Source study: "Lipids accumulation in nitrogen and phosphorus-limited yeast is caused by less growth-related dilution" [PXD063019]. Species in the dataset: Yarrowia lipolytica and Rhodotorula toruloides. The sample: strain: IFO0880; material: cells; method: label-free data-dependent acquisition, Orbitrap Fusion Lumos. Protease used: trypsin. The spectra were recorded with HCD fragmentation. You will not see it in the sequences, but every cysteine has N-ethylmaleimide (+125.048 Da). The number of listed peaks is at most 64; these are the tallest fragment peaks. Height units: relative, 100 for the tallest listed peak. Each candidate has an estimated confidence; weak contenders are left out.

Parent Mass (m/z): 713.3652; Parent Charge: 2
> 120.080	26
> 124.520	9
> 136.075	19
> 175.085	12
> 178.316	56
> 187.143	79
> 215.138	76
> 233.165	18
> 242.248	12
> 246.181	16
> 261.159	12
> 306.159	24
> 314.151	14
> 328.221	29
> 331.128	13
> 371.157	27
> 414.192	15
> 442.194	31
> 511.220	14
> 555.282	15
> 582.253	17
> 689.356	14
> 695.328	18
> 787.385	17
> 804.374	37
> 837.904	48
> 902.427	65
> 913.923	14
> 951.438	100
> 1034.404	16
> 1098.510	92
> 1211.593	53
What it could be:
#1 TLLFFDNEAEVK - confident, 99%
PTMs: none | Formula: C66H100N14O21 | Precursor mass error: -2.0 ppm | Intensity explained: 55% | Bond coverage: 6 of 11 | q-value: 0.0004 | Source protein: Proteasome 26S subunit (FGENESH: predicted gene_5.108, A0A0K3CDM6) | Taxon: Rhodotorula toruloides | Observed mass: 1424.716 Da
Fragment ions: y2 = 246.181, y6 = 689.356, y7 = 804.374, y8 = 951.438, y9 = 1098.510, y10 = 1211.593, b2 = 215.138, b3 = 328.221, a2 = 187.143, int LF-28 = 233.165, int LF = 261.159, imm. F = 120.080